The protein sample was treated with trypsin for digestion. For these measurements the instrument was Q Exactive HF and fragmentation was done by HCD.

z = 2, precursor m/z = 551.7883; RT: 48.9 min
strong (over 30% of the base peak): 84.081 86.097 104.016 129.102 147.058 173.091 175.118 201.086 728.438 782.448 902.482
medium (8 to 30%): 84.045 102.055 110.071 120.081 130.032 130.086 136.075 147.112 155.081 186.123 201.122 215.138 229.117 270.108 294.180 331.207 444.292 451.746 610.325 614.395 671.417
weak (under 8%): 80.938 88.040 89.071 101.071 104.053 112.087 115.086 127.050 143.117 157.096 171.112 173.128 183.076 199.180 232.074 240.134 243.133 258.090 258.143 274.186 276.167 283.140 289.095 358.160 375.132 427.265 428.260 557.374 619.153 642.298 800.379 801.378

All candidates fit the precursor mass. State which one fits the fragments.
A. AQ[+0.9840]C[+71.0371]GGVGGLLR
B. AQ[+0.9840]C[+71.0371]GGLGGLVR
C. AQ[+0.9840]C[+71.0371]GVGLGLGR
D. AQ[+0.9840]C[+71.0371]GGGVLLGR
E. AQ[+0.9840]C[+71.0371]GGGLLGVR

E: AQ[+0.9840]C[+71.0371]GGGLLGVR. b and y ions matched in the spectrum: 8 for A, 10 for B, 7 for C, 9 for D and 12 for E.

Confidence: 0.98
Fragment ions: {"86.097": "imm L/I", "112.087": "imm R-NH3", "129.102": "GV-CO internal", "143.117": "GL-CO internal", "157.096": "GV internal", "171.112": "GL internal", "173.091": "a(2)", "175.118": "y(1)", "183.076": "b(2)-H2O", "201.086": "b(2)", "232.074": "C[+71.0371]G internal", "274.186": "y(2)", "289.095": "C[+71.0371]GG internal", "331.207": "y(3)", "375.132": "b(3)", "427.265": "y(4)-NH3", "444.292": "y(4)", "451.746": "y(9)++", "557.374": "y(5)", "614.395": "y(6)", "671.417": "y(7)", "728.438": "y(8)", "902.482": "y(9)"}